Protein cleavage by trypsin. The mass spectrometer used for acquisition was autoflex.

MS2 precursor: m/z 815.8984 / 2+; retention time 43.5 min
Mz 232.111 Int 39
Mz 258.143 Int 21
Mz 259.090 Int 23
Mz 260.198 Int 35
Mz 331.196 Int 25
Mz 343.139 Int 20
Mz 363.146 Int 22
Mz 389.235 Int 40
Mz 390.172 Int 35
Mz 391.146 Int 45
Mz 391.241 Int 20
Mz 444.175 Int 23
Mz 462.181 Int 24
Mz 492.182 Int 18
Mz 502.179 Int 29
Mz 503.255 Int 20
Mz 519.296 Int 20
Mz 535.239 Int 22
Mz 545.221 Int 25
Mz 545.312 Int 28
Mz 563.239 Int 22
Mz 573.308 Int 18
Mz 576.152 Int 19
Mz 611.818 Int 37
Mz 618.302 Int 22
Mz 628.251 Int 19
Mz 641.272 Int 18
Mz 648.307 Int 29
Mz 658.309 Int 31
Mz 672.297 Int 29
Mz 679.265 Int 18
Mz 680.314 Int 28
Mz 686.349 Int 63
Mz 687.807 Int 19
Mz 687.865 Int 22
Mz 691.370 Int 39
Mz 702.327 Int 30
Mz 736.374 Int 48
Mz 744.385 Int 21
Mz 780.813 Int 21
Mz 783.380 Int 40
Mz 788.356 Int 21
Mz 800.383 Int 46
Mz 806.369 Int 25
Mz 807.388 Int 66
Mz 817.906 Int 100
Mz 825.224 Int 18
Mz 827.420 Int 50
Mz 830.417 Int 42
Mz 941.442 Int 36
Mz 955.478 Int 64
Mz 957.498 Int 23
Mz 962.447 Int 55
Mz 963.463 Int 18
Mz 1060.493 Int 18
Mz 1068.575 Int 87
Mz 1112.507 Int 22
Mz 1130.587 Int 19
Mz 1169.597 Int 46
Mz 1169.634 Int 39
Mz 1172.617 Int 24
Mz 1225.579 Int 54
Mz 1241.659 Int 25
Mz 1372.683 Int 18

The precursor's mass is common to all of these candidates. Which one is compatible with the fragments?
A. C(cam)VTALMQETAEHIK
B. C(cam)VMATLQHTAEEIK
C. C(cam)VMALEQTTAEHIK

Choice B (C(cam)VMATLQHTAEEIK). Compare the matched b and y ions: 4 for A, 11 for B and 5 for C.

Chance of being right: 0.99
Fragment assignments:
  232.111 a2
  260.198 y2
  363.146 a3
  389.235 y3
  391.146 b3
  444.175 b4-H2O
  462.181 b4
  535.239 a5
  545.221 b5-H2O
  563.239 b5
  611.818 y11-H2O++
  658.309 b6-H2O
  686.349 y12++
  807.388 precursor-NH3++
  827.420 y7
  941.442 b8
  955.478 y8
  1068.575 y9
  1169.634 y10